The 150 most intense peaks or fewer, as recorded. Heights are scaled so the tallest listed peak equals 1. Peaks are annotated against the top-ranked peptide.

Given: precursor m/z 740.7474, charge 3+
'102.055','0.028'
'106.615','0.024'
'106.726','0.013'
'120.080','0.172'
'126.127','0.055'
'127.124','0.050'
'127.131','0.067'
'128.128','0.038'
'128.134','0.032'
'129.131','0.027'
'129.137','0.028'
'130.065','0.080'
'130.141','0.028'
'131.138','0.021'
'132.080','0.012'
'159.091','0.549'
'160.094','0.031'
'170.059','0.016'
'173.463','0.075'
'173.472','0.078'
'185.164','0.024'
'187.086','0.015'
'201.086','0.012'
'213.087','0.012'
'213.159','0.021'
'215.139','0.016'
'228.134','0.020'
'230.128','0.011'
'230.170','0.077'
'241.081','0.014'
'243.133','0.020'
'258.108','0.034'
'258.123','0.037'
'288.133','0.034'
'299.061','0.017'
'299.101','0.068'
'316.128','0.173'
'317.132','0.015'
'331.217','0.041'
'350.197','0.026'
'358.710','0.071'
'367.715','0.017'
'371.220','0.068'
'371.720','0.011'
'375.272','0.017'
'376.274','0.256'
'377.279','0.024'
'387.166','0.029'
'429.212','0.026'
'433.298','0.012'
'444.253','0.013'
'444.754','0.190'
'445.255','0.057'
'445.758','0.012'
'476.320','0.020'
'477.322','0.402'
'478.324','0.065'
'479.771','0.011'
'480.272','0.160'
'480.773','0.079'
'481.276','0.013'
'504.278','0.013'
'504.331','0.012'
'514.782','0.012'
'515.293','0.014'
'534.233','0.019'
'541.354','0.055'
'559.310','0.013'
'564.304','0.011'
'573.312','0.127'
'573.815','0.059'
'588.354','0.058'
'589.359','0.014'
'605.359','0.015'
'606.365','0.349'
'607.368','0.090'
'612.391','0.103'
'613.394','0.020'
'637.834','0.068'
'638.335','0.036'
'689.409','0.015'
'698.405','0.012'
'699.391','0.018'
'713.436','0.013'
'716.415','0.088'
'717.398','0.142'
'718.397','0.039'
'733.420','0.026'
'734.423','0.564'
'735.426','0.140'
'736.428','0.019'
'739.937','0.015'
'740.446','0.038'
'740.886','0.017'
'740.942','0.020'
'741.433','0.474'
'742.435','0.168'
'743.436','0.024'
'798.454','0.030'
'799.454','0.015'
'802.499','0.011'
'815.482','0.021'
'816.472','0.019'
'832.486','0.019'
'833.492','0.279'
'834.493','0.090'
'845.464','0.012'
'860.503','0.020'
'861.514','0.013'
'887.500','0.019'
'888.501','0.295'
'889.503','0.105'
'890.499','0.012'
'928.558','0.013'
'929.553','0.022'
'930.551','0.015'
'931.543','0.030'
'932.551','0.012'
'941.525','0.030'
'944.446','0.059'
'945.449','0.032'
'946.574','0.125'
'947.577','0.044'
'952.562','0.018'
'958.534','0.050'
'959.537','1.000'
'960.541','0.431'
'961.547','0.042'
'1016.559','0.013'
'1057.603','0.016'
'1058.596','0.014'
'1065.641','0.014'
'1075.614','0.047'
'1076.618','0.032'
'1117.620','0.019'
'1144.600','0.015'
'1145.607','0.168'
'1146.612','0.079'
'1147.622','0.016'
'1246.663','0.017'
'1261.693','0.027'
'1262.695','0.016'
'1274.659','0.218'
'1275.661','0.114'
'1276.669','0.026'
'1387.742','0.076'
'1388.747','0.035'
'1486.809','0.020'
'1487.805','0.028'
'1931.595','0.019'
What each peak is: y1 +K[TMT6plex] 376.274 | y2 +T 477.322 | y3 +E 606.365 | y4 +Q 734.423 | y4++ 367.715 | y5 +V 833.492 | y6 +L 946.574 | y7 +E 1075.614 | y8 +W 1261.693 | b1 +[TMT6plex]-T 331.217 | b3 +PL 541.354 | b4 +A 612.391 | b6 +EF 888.501 | b7 +A 959.537 | b8 +W 1145.607 | b9 +E 1274.659 | b10 +L 1387.742 | b11 +V 1486.809 | y3-H2O 588.354 | y4-H2O 716.415 | y4-NH3 717.398 | y4-H2O++ 358.710 | y5-H2O 815.482 | y5-NH3 816.472 | y6-H2O 928.558 | y6-NH3 929.553 | y7-H2O 1057.603 | b7-H2O 941.525 | a6 860.503 | a7 931.543 | a8 1117.620 | a9 1246.663 | internal LV-CO 185.164 | internal AE 201.086 | internal LV 213.159 | internal EL-CO 215.139 | internal VQ 228.134 | internal AW-CO 230.128 | internal EL 243.133 | internal QE 258.108 | internal AW 258.123 | internal WE-CO 288.133 | internal WE 316.128 | internal AWE 387.166 | internal WEL 429.212 | internal EFAW 534.233 | Imm-E 102.055 | Imm-F 120.080 | Imm-W 159.091 | tag ion 230.170 | reporter ion 126.127 | reporter ion 127.124 | reporter ion 127.131 | reporter ion 128.128 | reporter ion 128.134 | reporter ion 129.131 | reporter ion 129.137 | reporter ion 130.141 | reporter ion 131.138 | Imm-W 13C 160.094 | internal WE 13C 317.132 | y1 13C 377.279 | y2 13C 478.324 | y3-H2O 13C 589.359 | y3 13C 607.368 | b4 13C 613.394 | y4-NH3 13C 718.397 | y4 13C 735.426 | y4 13C2 736.428 | y5 13C 834.493 | b6 13C 889.503 | b6 13C2 890.499 | y6-NH3 13C 930.551 | a7 13C 932.551 | y6 13C 947.577 | b7 13C 960.541 | b7 13C2 961.547 | y7 13C 1076.618 | b8 13C 1146.612 | b8 13C2 1147.622 | y8 13C 1262.695 | b9 13C 1275.661 | b9 13C2 1276.669 | b10 13C 1388.747 | b11 13C 1487.805
Candidate: [TMT6plex]-TPLAEFAWELVQETK[TMT6plex] (very strong, 99%)
PTMs: a TMT 6/10/11-plex tag on the N-terminus and a TMT 6/10/11-plex tag on K15; Molecular formula: C98[13C]8H164N20[15N]2O29; Backbone bonds with an ion: 12 of 14; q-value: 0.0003; From protein: Aminoglycoside phosphotransferase domain-containing protein (CTHT_0003060, G0RZI3); Location: 361-375; Protein's organism: Chaetomium thermophilum; Measured neutral mass: 2219.220 Da

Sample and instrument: This one is from Thermochaetoides thermophila. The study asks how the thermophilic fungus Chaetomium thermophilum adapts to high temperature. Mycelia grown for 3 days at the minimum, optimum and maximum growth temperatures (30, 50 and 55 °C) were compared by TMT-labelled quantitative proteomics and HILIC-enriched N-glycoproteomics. The sample: strain: CGMCC 3.17990; material: mycelium; medium: CCM medium; time: 3 days growth; temperature: 30, 50 and 55 °C mixed in one TMT set; fraction: 7. Protease for the digest: trypsin. Mass spectrometer: Q Exactive Plus. Fragmentation method: HCD.